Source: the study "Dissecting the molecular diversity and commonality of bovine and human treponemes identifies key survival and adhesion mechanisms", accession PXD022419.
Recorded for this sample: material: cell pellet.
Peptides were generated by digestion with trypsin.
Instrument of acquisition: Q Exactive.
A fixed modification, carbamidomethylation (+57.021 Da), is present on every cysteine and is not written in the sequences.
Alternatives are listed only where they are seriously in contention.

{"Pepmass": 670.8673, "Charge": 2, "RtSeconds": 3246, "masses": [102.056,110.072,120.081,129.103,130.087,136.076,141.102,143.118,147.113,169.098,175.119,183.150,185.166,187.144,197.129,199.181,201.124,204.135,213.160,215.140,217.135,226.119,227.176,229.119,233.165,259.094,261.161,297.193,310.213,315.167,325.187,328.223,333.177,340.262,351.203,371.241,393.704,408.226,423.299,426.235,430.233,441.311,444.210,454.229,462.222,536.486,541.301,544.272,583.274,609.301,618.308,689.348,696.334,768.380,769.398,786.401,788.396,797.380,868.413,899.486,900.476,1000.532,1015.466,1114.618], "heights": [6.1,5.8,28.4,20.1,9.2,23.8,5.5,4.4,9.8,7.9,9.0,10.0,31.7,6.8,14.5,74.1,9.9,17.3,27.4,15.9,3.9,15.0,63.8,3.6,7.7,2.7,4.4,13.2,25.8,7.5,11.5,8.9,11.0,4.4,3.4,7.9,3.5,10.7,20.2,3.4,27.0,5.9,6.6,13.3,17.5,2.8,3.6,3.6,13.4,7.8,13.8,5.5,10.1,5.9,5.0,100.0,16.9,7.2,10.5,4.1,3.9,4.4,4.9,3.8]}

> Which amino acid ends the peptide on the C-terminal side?
That is lysine (K).

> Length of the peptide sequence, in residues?
14 residues long.

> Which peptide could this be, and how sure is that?
IVLFATSGGSGFGK
Probability: 99%

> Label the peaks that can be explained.
120.08 = imm(F) | 129.10 = y1-H2O | 130.09 = y1-NH3 | 147.11 = y1 | 185.17 = a2 | 204.14 = y2 | 213.16 = b2 | 351.20 = y3 | 408.23 = y4 | 609.30 = y7 | 696.33 = y8 | 797.38 = y9 | 868.41 = y10
Probably mixed in: IIITIPAGVEEGK (2+, m/z 670.40): 227.18 = b2 | 333.18 = y3 | 340.26 = b3 | 441.31 = b4 | 462.22 = y4 | 618.31 = y6 | 689.35 = y7 | 786.40 = y8 | 899.49 = y9 | 1000.53 = y10